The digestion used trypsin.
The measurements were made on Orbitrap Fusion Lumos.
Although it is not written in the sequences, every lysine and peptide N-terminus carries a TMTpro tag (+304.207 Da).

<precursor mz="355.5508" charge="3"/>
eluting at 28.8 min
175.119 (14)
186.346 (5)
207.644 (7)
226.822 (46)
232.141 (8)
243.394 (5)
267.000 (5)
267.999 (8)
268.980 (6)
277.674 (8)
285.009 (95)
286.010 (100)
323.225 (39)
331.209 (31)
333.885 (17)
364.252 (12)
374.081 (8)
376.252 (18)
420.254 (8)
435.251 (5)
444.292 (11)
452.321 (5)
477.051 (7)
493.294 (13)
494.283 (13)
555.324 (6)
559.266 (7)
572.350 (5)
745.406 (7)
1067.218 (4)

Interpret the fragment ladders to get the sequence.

The neutral mass calculated from the precursor m/z 355.5508 and charge 3+ is 1063.631 Da.

y ions read from the C-terminal end; the starting point is water plus a proton (19.018):
y1 175.119: +156.101 = R
y2 232.141: +57.022 = G
y3 331.209: +99.068 = V
y4 444.292: +113.083 = L/I
y5 572.350: +128.058 = Q
The whole peptide (MH+) lies 492.29 above the last y ion, matching perhaps G + M, or S + T, after taking off the terminal +304.21 (order unknown)

From these steps alone: [492.29]QLVGR. L = Leu or Ile.

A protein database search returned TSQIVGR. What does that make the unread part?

- [+304.2071]-TS: calculated 492.287, observed 492.29
Whole peptide: calculated 1063.631 Da, measured 1063.631.

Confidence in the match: 99%
Peak labels: y1 175.119, y2 232.141, y3 331.209, y4 444.292, b2 493.294, y5-17 555.324, y5 572.350